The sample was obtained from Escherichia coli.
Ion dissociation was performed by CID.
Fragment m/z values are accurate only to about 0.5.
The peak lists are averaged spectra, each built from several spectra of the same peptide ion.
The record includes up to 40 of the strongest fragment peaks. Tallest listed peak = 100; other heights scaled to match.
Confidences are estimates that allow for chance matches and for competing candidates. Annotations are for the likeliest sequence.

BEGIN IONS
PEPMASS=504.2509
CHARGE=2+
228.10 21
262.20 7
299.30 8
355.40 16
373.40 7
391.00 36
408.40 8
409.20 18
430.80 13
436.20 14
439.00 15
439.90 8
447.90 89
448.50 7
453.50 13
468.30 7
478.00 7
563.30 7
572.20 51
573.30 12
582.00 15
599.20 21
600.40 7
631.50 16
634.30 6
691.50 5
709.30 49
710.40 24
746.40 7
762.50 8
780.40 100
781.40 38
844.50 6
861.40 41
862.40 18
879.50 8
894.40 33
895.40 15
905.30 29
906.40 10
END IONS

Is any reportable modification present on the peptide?
Nope.

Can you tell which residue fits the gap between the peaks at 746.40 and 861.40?
Gap: 115.00 | Match: aspartate (D) | Residue mass: 115.03

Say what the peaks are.
780.40 -> y6, 447.90 -> y7 2+, 572.20 -> y4, 709.30 -> y5, 861.40 -> b7, 781.40 -> y6 isotope, 391.00 -> y6 2+, 894.40 -> y7, 710.40 -> y5 isotope, 228.10 -> b2, 599.20 -> b5, 862.40 -> b7 isotope, 409.20 -> y3, 355.40 -> y5 2+, 895.40 -> y7 isotope, 436.20 -> b4, 573.30 -> y4 isotope, 299.30 -> b3, 746.40 -> b6, 262.20 -> y2

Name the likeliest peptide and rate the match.
INAHYFDK (very strong, 99%)